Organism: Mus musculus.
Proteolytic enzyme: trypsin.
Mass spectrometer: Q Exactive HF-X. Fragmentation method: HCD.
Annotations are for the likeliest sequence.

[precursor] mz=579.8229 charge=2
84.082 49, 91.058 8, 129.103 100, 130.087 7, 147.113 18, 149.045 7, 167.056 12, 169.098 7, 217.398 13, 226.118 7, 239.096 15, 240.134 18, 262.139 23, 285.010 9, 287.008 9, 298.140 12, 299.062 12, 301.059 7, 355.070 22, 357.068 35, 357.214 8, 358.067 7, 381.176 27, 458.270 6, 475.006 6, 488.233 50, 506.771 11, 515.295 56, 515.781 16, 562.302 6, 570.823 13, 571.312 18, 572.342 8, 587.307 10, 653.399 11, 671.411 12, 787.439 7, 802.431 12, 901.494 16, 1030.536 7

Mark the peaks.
[(147.113, "y1 +K"), (262.139, "y2 +D"), (488.233, "y4 +PE"), (587.307, "y5 +V"), (802.431, "y7 +SK"), (901.494, "y8 +V"), (1030.536, "y9 +E"), (515.781, "y9^2+"), (357.214, "b3 +KEV"), (572.342, "b5 +SK"), (671.411, "b6 +V"), (506.771, "b9^2+ +PED"), (129.103, "y1-H2O"), (130.087, "y1-NH3"), (240.134, "b2-H2O"), (653.399, "b6-H2O"), (570.823, "prec-H2O^2+"), (571.312, "prec-NH3^2+"), (84.082, "K-NH3 immonium")]

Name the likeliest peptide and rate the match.
KEVSKVPEDK
Certainty: firm

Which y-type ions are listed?
y1, y2, y4, y5, y7, y8 and y9.

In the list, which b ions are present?
b3, b5, b6 and b9.

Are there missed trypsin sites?
Total missed: 2 (after K1 and K5).